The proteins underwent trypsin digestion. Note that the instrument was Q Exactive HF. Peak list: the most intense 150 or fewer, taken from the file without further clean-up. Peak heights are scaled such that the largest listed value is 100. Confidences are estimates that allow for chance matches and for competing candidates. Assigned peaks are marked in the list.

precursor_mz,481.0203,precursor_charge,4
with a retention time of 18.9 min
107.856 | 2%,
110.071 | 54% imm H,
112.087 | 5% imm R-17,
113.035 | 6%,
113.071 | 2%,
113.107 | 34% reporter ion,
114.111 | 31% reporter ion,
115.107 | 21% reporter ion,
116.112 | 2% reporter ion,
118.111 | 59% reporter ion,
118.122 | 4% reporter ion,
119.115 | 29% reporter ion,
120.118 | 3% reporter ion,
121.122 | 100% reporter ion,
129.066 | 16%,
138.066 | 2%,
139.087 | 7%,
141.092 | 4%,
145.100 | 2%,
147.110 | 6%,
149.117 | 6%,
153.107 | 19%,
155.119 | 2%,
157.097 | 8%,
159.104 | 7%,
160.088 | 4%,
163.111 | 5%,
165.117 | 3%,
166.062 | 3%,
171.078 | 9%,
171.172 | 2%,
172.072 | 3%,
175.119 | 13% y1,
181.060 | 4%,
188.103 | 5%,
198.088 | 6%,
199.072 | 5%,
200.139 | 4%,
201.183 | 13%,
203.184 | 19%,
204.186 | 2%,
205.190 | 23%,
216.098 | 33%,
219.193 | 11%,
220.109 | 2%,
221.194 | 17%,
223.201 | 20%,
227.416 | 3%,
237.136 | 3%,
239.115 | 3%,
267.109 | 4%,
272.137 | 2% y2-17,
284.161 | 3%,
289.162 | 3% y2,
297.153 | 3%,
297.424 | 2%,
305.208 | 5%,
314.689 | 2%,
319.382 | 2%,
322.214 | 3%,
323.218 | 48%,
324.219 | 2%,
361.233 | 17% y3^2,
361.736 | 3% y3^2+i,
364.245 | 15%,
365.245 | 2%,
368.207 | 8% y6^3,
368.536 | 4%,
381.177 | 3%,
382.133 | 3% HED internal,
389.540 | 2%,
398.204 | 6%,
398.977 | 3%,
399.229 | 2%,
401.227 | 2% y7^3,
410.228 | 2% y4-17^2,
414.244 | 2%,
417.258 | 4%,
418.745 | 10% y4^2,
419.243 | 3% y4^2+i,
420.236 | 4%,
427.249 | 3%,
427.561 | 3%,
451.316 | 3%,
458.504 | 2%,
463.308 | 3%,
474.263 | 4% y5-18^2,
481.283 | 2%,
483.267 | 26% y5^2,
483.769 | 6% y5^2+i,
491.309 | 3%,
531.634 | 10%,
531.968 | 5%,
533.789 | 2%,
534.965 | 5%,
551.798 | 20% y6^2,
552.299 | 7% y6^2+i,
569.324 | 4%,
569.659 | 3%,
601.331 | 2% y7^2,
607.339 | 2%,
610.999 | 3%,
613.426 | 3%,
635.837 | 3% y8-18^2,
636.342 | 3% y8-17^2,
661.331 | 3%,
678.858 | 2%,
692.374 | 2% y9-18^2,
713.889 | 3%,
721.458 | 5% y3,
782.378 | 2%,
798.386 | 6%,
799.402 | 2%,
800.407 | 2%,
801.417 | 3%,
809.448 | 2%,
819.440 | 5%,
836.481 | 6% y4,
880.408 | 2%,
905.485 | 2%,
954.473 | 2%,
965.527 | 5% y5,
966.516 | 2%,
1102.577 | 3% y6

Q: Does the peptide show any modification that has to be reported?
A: Yes. Reportable: an iTRAQ 8-plex tag on the N-terminus and an iTRAQ 8-plex tag on K9.

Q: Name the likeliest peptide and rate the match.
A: [iTRAQ8plex]-TNLSVHEDK[iTRAQ8plex]NR
How sure: 0.99
Not ruled out: none in contention

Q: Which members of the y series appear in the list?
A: y1, y2, y3, y4, y5, y6 and y7.